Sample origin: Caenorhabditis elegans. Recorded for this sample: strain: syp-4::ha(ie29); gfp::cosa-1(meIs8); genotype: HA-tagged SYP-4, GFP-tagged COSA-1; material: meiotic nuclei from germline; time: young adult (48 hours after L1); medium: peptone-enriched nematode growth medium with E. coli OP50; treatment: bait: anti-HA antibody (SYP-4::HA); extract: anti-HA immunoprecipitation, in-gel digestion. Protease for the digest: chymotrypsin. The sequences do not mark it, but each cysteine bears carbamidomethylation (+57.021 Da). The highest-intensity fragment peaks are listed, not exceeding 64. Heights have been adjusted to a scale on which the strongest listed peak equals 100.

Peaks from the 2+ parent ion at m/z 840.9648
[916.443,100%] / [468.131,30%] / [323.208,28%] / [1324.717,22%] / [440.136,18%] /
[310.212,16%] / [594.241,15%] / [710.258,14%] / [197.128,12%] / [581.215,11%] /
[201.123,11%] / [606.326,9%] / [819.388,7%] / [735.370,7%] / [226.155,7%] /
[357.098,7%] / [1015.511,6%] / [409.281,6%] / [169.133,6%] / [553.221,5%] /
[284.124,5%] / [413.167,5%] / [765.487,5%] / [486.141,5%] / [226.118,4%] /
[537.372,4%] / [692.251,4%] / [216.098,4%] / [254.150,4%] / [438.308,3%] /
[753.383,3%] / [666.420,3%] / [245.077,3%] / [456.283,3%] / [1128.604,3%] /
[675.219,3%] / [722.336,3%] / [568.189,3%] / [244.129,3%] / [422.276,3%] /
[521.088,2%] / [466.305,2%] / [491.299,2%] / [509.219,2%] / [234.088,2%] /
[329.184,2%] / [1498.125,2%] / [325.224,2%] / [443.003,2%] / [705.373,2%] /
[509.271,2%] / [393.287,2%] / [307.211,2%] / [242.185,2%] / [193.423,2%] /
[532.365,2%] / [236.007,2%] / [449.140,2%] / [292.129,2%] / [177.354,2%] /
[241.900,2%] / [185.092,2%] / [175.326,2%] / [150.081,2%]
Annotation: y8 at 916.443, int. PPK at 323.208, y12 at 1324.717, int. PVI at 310.212, y5 at 594.241, a2 at 201.123, int. PPKPAD at 606.326, y7 at 819.388, y9 at 1015.511, int. PVIV at 409.281, int. PAD at 284.124, int. PADE at 413.167, b7 at 765.487, int. IKPV at 438.308, b6 at 666.420, y10 at 1128.604, y6 at 722.336, int. VPPK at 422.276, int. PPKPA at 491.299, int. KPV at 325.224, int. PKPAD at 509.271
Leading candidate: DIKPVIVPPKPADEY, high
Calculated monoisotopic mass: 1679.9134 Da; Intensity explained: 56%; Backbone bonds with an ion: 7 of 14; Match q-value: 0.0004; Source protein: Ribosome biogenesis protein BOP1 homolog (Y48B6A.1, Q9U2A9); Species: Caenorhabditis elegans; Precursor neutral mass: 1679.915 Da; Stretches of unproven order: D1-K3, P4-V5, P11-Y15